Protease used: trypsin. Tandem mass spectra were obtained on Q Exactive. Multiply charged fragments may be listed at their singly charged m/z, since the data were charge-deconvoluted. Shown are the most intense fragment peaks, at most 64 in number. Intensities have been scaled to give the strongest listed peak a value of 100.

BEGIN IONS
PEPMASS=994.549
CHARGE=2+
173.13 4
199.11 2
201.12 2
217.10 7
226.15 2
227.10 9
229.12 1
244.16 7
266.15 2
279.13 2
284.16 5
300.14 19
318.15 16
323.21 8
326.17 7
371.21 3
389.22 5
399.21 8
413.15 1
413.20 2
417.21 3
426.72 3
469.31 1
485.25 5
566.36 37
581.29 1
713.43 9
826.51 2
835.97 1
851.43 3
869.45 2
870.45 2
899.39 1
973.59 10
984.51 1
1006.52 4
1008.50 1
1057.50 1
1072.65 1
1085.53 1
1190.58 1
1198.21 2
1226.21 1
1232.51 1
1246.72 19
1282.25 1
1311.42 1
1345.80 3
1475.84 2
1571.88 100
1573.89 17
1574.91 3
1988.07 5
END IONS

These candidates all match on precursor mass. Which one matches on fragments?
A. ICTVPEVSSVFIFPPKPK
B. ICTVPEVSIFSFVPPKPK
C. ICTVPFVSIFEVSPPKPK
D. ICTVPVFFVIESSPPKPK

Answer: A, ICTVPEVSSVFIFPPKPK.

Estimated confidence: firm
Fragment matches:
173.13 → int(TV-CO)
199.11 → int(PE-CO)
201.12 → int(TV)
217.10 → b2
226.15 → y2-H2O
227.10 → int(PE)
229.12 → int(EV)
244.16 → y2
300.14 → b3-H2O
318.15 → b3
323.21 → int(PPK)
326.17 → int(VPE)
389.22 → a4
399.21 → b4-H2O
413.20 → int(PEVS)
417.21 → b4
469.31 → y4
566.36 → y5
713.43 → y6
826.51 → y7
835.97 → y15++
973.59 → y8
1072.65 → y9
1246.72 → y11
1345.80 → y12
1571.88 → y14